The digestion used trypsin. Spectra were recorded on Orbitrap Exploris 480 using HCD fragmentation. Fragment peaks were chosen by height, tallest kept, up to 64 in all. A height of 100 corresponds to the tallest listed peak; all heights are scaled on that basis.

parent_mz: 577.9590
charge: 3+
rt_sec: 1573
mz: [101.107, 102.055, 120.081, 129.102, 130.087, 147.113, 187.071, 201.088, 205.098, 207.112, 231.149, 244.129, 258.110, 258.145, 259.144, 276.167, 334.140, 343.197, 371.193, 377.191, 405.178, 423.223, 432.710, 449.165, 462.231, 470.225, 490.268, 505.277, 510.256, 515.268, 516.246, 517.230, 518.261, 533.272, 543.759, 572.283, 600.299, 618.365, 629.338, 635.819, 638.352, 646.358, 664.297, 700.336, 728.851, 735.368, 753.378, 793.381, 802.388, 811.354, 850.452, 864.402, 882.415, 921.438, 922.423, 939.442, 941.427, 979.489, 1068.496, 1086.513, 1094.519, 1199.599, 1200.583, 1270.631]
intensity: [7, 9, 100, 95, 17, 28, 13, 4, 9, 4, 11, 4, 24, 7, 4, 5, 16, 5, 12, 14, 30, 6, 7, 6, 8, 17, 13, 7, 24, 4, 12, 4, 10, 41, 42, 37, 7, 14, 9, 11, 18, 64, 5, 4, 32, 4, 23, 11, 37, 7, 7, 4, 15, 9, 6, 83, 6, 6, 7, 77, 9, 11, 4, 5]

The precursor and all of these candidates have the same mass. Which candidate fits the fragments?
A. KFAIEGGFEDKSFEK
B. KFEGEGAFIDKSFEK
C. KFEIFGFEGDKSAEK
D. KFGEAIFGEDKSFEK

D, KFGEAIFGEDKSFEK. Counting the matched b and y ions gives 17 for A, 15 for B, 5 for C and 26 for D.

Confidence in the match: confident
Fragment ions: 120.08 [F immonium] | 129.10 [y1-H2O+] | 939.44 [y8+] | 1086.51 [y9+] | 646.36 [b6+] | 543.76 [y9++] | 533.27 [b5+] | 802.39 [y14++] | 572.28 [precursor-NH3+++] | 728.85 [b13++] | 405.18 [int FGEA] | 147.11 [y1+] | 258.11 [int GEA] | 510.26 [y4+] | 753.38 [y6+] | 638.35 [y5+] | 470.23 [y8++] | 130.09 [y1-NH3+] | 334.14 [int FGE] | 882.42 [y7+] | 618.37 [a6+] | 377.19 [y6++] | 187.07 [int GE] | 371.19 [int GEAI] | 516.25 [b5-NH3+] | 793.38 [b14++] | 635.82 [y11++] | 1199.60 [y10+] | 921.44 [y8-H2O+] | 205.10 [int FG] | 102.06 [E immonium] | 629.34 [b6-NH3+] | 1094.52 [b10+] | 462.23 [b4+] | 1068.50 [y9-H2O+] | 432.71 [y7-H2O++] | 600.30 [y10++] | 505.28 [a5+] | 850.45 [b8+] | 101.11 [a1+] | 258.15 [y2-H2O+] | 979.49 [b9+] | 449.17 [int FGED] | 423.22 [y3+] | 922.42 [y8-NH3+] | 276.17 [b2+] | 1270.63 [y11+] | 201.09 [int EA] | 515.27 [b5-H2O+] | 700.34 [y12++] | 735.37 [y6-H2O+] | 259.14 [b2-NH3+] | 864.40 [y7-H2O+] | 244.13 [int DK]